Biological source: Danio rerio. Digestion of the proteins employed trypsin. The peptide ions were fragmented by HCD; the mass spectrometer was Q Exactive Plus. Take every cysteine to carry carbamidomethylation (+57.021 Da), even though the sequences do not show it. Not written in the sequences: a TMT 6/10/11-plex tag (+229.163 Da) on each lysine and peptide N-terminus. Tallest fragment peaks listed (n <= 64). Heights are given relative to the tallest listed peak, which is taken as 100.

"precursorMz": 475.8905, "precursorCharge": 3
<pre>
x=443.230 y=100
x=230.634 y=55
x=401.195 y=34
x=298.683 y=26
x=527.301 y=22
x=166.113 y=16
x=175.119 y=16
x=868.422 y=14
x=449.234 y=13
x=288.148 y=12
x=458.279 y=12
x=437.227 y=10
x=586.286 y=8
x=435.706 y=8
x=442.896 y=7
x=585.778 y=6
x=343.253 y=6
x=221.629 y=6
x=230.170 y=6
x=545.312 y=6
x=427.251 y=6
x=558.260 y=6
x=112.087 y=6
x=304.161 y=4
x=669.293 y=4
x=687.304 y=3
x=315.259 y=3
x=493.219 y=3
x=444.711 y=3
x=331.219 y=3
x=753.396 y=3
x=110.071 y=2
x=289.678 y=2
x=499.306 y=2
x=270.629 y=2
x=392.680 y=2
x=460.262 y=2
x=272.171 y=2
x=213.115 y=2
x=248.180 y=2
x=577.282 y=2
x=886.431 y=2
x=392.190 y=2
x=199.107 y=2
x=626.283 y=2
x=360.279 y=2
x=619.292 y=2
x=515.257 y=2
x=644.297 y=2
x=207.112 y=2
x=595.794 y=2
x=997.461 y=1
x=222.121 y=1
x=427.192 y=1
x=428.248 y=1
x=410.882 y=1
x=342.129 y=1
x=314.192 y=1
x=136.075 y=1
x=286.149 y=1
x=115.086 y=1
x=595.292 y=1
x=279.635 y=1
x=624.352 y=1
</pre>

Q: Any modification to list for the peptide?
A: Yes. Reportable: phosphorylation on S3.

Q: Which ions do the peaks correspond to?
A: 112.087 is immonium R-NH3 | 166.113 is y2(2+) | 175.119 is y1 | 221.629 is y3-H2O(2+) | 222.121 is y3-NH3(2+) | 230.170 is tag ion | 230.634 is y3(2+) | 279.635 is y4-NH3(2+) | 286.149 is int(ER) | 288.148 is y4(2+) | 314.192 is y2-NH3 | 315.259 is a1 | 331.219 is y2 | 342.129 is int(PED) | 343.253 is b1 | 392.190 is y6-H2O(2+) | 392.680 is y6-NH3(2+) | 401.195 is y6(2+) | 435.706 is y7-H3PO4(2+) | 443.230 is parent-H3PO4(3+) | 458.279 is b2 | 460.262 is y3 | 493.219 is y8-H3PO4(2+) | 527.301 is b3-H3PO4 | 558.260 is y4-NH3 | 577.282 is b8-H3PO4(2+) | 624.352 is b4-H3PO4 | 687.304 is y5-NH3 | 753.396 is b5-H3PO4 | 868.422 is b6-H3PO4 | 997.461 is b7-H3PO4

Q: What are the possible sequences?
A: LDS(ph)PEDERR [0.99]